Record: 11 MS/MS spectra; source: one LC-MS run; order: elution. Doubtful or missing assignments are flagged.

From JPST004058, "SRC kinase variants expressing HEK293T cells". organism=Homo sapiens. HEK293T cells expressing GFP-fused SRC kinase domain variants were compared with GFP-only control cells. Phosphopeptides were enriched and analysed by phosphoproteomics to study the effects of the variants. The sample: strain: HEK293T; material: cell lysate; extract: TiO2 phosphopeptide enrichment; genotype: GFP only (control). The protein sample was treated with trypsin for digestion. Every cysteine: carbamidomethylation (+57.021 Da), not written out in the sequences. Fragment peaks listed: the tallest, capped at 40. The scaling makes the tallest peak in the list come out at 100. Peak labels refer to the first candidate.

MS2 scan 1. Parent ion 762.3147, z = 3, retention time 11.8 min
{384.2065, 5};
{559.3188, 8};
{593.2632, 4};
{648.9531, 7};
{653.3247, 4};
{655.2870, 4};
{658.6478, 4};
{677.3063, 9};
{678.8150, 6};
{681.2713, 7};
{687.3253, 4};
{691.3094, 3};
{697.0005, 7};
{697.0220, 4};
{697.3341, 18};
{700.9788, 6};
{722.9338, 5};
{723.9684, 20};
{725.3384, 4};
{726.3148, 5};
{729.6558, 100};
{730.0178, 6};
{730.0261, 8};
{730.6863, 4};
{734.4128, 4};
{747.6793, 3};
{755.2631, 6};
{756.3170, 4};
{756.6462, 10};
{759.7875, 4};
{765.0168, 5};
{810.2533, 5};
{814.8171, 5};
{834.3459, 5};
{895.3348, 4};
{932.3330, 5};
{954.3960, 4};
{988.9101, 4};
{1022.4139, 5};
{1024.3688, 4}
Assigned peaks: y(5) = 559.3188, y(6) = 726.3148, y(10) 2+ = 593.2632, y(12) 2+ = 677.3063, y(17) 3+ = 681.2713, y(18) 3+ = 723.9684, b(7) = 932.3330, b(7)-H3PO4 = 834.3459, b(14)-H3PO4 2+ = 814.8171, prec-H3PO4 3+ = 729.6558, prec-H2O 3+ = 756.3170, prec-NH3 3+ = 756.6462
Leading candidate: DKPRS[Phospho]TS[Phospho]PAGQHHS[Phospho]PISSR (prob. 0.45); else DKPRST[Phospho]S[Phospho]PAGQHHS[Phospho]PISSR (prob. 0.10)
These differ only in where the modification sits.

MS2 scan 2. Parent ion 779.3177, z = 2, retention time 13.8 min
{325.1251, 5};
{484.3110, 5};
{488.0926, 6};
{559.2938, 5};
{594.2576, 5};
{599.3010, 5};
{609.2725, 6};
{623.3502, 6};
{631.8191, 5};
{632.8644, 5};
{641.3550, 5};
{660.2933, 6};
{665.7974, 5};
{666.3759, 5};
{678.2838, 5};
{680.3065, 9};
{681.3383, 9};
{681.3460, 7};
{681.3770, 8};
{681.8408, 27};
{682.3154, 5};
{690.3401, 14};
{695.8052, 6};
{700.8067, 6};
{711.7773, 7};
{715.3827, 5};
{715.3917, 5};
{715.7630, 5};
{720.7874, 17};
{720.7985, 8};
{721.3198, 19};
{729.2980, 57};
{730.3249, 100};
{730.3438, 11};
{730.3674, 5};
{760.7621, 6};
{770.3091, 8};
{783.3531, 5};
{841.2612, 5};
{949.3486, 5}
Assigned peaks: y(8) = 949.3486, y(12) 2+ = 695.8052, b(5) = 609.2725, b(10) 2+ = 594.2576, b(6)-H3PO4 = 678.2838, prec-H3PO4 2+ = 730.3249, prec-H2O 2+ = 770.3091
Leading candidate: S[Phospho]RVSVS[Phospho]PGRTS[Phospho]GK (prob. 0.20); else S[Phospho]RVSVS[Phospho]PGRT[Phospho]SGK (prob. 0.05); else S[Phospho]RVSVSPGRT[Phospho]S[Phospho]GK (prob. 0.05)
These differ only in where the modification sits.

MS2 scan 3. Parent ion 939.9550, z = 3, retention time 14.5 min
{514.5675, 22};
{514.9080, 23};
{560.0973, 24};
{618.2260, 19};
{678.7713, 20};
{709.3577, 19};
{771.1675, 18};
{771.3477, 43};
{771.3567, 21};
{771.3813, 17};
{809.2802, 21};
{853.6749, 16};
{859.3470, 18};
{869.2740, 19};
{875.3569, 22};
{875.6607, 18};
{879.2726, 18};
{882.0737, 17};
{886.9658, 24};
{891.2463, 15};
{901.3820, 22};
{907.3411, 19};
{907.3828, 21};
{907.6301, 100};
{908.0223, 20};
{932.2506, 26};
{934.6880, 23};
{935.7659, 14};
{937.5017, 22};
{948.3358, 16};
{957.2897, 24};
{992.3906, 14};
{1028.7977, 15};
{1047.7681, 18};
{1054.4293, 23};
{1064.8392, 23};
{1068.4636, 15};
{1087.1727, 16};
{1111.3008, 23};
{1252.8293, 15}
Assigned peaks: no ion series assigned
Leading candidate: no confident match

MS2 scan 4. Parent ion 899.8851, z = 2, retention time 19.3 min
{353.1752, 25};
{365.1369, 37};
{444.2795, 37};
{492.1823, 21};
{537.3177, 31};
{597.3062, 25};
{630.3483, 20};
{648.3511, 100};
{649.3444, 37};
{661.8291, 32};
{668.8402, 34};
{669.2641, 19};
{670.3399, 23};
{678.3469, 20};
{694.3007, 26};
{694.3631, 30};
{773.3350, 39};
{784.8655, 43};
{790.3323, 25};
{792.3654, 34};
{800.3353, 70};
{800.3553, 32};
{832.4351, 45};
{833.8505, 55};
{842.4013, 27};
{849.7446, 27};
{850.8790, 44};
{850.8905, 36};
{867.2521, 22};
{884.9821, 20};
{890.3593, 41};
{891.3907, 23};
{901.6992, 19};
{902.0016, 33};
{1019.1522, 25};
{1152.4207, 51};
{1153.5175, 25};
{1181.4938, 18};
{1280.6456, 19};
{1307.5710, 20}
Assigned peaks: y(4) = 492.1823, y(7) = 800.3353, b(6) = 648.3511, b(8) = 832.4351, b(12) = 1307.5710, b(15) 2+ = 833.8505, y(11)-H3PO4 = 1181.4938, b(6)-H2O = 630.3483, b(15)-H3PO4 2+ = 784.8655, prec-H3PO4 2+ = 850.8905
Leading candidate: AHPLTQPSS[Phospho]PPNQCAN (prob. 0.65); else AHPLTQPS[Phospho]SPPNQCAN (prob. 0.05)
These differ only in where the modification sits.

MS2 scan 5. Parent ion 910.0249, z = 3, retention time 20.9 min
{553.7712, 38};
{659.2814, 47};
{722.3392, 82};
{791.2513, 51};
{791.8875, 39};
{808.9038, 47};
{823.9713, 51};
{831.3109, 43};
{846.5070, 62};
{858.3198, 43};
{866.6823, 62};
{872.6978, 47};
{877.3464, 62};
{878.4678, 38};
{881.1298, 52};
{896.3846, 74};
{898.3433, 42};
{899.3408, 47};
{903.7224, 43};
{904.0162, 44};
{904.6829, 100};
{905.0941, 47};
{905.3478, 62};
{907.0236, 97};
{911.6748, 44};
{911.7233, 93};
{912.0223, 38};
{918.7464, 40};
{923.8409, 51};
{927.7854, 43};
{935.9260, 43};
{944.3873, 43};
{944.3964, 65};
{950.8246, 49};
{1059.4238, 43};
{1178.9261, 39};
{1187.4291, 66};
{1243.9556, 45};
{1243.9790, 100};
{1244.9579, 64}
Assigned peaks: y(20) 2+ = 1243.9556, prec-H2O 3+ = 904.0162
Leading candidate: LQNCEDEDSDEDDELDS[Phospho]VQHKK (prob. 0.40)

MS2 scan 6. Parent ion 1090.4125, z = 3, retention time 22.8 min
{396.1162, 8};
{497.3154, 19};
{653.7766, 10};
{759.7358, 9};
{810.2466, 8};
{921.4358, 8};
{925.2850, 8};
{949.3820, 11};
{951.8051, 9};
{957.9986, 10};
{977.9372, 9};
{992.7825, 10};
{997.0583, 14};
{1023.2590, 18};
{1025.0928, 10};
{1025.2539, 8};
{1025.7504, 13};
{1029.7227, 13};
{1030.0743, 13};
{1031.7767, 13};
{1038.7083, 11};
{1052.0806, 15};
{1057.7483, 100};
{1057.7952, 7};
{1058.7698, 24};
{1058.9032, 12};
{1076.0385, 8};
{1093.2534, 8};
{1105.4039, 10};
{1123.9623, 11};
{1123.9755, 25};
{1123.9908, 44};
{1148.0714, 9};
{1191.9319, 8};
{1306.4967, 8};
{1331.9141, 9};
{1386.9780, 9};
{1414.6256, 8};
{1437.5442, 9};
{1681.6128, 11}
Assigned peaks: y(4) = 497.3154, y(18) 2+ = 1123.9908, y(23) 2+ = 1437.5442, b(3) = 396.1162, b(8) = 1023.2590, b(22) 2+ = 1386.9780, y(16)-H3PO4 2+ = 977.9372, b(7)-H3PO4 = 810.2466, b(8)-H3PO4 = 925.2850, prec-H3PO4 3+ = 1057.7483
Leading candidate: IS[Phospho]DSES[Phospho]EDPPRHQAS[Phospho]DS[Phospho]ENEELPKPR (prob. 0.25); else IS[Phospho]DS[Phospho]ESEDPPRHQAS[Phospho]DS[Phospho]ENEELPKPR (prob. 0.25)
These differ only in where the modification sits.

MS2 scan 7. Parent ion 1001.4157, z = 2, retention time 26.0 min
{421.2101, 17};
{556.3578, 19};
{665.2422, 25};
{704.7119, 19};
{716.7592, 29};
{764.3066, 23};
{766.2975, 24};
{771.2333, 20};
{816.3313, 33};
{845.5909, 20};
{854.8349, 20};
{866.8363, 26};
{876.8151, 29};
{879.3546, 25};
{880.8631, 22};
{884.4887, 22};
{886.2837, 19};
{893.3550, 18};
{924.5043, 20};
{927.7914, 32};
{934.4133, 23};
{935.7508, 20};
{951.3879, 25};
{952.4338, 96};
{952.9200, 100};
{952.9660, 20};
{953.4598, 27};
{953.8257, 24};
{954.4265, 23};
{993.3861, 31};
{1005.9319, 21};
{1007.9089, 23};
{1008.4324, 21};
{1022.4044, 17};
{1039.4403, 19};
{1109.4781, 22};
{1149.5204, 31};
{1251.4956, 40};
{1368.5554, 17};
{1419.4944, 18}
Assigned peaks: y(7) = 764.3066, y(8) = 893.3550, y(12) = 1251.4956, y(14) 2+ = 766.2975, b(10) = 1109.4781, prec-H3PO4 2+ = 952.4338
Leading candidate: LEEVLS[Phospho]TEGAEEN[Deamidated]GNSDK (prob. 0.40); else LEEVLS[Phospho]TEGAEENGN[Deamidated]SDK (prob. 0.05)

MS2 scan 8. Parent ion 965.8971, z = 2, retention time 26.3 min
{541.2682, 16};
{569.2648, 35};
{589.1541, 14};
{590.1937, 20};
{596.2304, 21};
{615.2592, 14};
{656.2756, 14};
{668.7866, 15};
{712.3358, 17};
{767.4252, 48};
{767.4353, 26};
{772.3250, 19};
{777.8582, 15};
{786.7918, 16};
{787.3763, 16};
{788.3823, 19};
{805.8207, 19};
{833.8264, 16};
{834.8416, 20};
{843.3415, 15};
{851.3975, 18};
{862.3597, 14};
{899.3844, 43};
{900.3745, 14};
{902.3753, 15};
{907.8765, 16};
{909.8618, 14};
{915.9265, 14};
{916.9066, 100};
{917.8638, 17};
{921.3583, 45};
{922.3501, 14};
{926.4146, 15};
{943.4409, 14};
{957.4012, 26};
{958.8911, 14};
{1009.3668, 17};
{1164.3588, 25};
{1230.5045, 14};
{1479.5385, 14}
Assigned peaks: y(9) = 1164.3588, b(7) = 767.4252, b(14) 2+ = 834.8416, b(15) 2+ = 899.3844, y(5)-H2O = 590.1937, prec-H3PO4 2+ = 916.9066, prec-NH3 2+ = 957.4012
Leading candidate: LLKPGEEPS[Phospho]EYTDEED (prob. 0.35); else LLKPGEEPSEY[Phospho]TDEED (prob. 0.10)
These differ only in where the modification sits.

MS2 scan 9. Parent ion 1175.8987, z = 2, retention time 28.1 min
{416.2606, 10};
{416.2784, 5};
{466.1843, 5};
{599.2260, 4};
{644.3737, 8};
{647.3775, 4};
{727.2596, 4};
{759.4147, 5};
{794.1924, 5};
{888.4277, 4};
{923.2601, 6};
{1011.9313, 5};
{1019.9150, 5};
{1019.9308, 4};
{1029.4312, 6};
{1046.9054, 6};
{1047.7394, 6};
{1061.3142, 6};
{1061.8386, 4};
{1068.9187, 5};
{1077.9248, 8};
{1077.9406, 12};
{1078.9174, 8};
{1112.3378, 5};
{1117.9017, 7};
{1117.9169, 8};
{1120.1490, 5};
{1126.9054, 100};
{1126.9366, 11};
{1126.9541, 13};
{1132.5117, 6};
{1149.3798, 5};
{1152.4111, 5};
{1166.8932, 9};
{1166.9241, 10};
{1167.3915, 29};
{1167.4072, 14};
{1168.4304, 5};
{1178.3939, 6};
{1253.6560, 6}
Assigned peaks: y(3) = 416.2606, y(5) = 644.3737, y(6) = 759.4147, y(7) = 888.4277, y(9) = 1132.5117, y(16) 2+ = 1061.3142, b(6) = 794.1924, b(7) = 923.2601, prec-H3PO4 2+ = 1126.9054, prec-H2O 2+ = 1166.8932, prec-NH3 2+ = 1167.3915
Leading candidate: KTS[Phospho]S[Phospho]DDES[Phospho]EEDEDDLLQR (prob. 0.35); else KT[Phospho]SS[Phospho]DDES[Phospho]EEDEDDLLQR (prob. 0.15); else KT[Phospho]S[Phospho]SDDES[Phospho]EEDEDDLLQR (prob. 0.15)
These differ only in where the modification sits.

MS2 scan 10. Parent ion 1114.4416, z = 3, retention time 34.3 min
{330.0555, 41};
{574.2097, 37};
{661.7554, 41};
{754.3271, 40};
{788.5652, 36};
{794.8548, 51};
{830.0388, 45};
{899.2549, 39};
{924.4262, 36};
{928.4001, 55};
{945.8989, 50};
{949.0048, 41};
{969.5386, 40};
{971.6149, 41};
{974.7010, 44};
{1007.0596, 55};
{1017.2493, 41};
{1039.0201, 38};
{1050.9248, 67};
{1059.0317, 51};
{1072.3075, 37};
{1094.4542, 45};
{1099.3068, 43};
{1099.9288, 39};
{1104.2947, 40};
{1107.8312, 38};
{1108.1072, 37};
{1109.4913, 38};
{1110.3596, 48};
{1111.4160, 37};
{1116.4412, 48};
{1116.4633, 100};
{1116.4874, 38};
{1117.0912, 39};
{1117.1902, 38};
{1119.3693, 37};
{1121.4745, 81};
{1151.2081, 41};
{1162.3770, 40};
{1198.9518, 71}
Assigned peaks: y(6) = 754.3271, y(8) = 928.4001, prec-H2O 3+ = 1108.1072
Leading candidate: S[Phospho]PDLSNQNSDQANEEWETASESSDFTSER selected as M+1 (prob. 0.10); else SPDLSNQNSDQANEEWET[Phospho]ASESSDFTSER selected as M+1 (prob. 0.10); else SPDLSNQNSDQANEEWETAS[Phospho]ESSDFTSER selected as M+1 (prob. 0.05)
These differ only in where the modification sits.

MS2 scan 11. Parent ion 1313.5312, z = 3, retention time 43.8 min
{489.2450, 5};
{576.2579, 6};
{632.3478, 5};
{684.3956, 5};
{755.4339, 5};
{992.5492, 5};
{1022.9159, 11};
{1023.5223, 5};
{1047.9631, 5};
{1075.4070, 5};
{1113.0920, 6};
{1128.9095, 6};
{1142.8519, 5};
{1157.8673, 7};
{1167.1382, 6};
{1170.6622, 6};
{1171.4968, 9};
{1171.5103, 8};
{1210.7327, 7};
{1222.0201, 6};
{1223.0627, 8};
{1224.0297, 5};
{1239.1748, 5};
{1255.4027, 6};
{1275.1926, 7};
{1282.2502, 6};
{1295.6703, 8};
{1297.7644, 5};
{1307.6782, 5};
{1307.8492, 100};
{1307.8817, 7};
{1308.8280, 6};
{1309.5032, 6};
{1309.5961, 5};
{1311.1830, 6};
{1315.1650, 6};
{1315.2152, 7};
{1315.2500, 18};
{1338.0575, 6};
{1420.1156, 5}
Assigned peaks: y(6) = 684.3956, y(7) = 755.4339
Leading candidate: IDEPSTPYHSMMGDDEDACSDTEAT[Phospho]EAM[Oxidation]APDILAR selected as M+1 (prob. 0.10); else IDEPST[Phospho]PYHSMMGDDEDACSDTEATEAM[Oxidation]APDILAR selected as M+1 (prob. 0.10); else IDEPS[Phospho]TPYHSMMGDDEDACSDTEATEAM[Oxidation]APDILAR selected as M+1 (prob. 0.10); else IDEPSTPYHSMMGDDEDACS[Phospho]DTEATEAM[Oxidation]APDILAR selected as M+1 (prob. 0.05)
These differ only in where the modification sits.